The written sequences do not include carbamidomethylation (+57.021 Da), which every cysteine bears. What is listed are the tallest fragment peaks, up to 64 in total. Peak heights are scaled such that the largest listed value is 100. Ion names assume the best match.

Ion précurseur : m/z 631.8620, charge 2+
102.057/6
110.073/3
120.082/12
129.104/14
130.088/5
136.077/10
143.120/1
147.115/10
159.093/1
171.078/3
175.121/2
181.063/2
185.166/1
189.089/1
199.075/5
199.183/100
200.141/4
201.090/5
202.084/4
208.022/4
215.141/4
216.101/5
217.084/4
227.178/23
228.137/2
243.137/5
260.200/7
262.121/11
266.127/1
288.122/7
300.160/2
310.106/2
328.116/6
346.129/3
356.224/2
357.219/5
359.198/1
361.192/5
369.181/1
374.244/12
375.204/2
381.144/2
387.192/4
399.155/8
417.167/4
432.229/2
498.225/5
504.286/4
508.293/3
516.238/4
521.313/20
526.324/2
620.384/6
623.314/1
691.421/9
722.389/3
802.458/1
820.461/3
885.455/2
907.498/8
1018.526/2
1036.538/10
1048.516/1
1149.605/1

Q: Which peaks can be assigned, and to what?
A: y1 +K (147.115), y7 (802.458), y9 +FS (1036.538), y10 +L (1149.605), b2 +IL (227.178), b3 +F (374.244), y1-H2O (129.104), y1-NH3 (130.088), y3-H2O (357.219), y9-H2O (1018.526), b3-H2O (356.224), a2 (199.183), F immonium (120.082)

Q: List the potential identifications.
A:
  ILFSPN[Deamidated]SKIN[Deamidated]K | 98%

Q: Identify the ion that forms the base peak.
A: That's a2 at m/z 199.183, in other words the first 2 residues (IL), charge 1+, minus CO.

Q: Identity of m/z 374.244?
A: mz=374.244; ion=b3; description=the first 3 residues (ILF), charge 1+